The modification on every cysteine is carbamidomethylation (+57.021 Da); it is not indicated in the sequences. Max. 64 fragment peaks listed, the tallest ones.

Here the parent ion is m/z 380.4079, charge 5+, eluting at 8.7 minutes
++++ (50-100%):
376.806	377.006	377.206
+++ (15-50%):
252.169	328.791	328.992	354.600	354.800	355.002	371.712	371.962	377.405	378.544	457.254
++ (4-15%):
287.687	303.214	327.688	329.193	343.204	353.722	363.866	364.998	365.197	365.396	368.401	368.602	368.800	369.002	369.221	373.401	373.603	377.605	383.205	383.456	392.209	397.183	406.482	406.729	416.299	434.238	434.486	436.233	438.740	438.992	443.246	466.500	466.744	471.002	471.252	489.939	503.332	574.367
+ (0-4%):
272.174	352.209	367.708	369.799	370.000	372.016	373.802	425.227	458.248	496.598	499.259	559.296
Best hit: EERPPRPPREERPPR
Estimated probability: 90%
Modifications: none
Formula: C80H132N30O24
Mass error: +0.0 ppm
Intensity explained: 58%
Bonds covered: 7 of 14
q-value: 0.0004
Taxon: Myxococcus xanthus
Measured neutral mass: 1897.003 Da
Order not shown by the fragments: R3-R6, P7-R9, E11-R12, P14-R15
Labelled peaks: 272.174 -> y2, 369.221 -> y3, 327.688 -> y5²⁺, 392.209 -> y6²⁺, 378.544 -> y9³⁺, 328.791 -> y13⁵⁺, 354.600 -> y14⁵⁺, 383.205 -> b6²⁺, 397.183 -> b3-H2O, 471.252 -> b8-H2O²⁺, 376.806 -> precursor-H2O⁵⁺, 377.006 -> precursor-NH3⁵⁺, 328.992 -> y13⁵⁺ 13C, 329.193 -> y13⁵⁺ 13C2, 354.800 -> y14⁵⁺ 13C, 355.002 -> y14⁵⁺ 13C2, 377.206 -> precursor-NH3⁵⁺ 13C, 377.405 -> precursor-NH3⁵⁺ 13C2, 377.605 -> precursor-NH3⁵⁺ 13C3

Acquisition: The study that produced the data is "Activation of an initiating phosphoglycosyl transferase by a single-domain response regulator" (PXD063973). Sampled organism(s): Myxococcus xanthus DK 1622. The enzyme used for digestion was trypsin. Mass spectrometer Orbitrap Exploris 480, fragmentation HCD.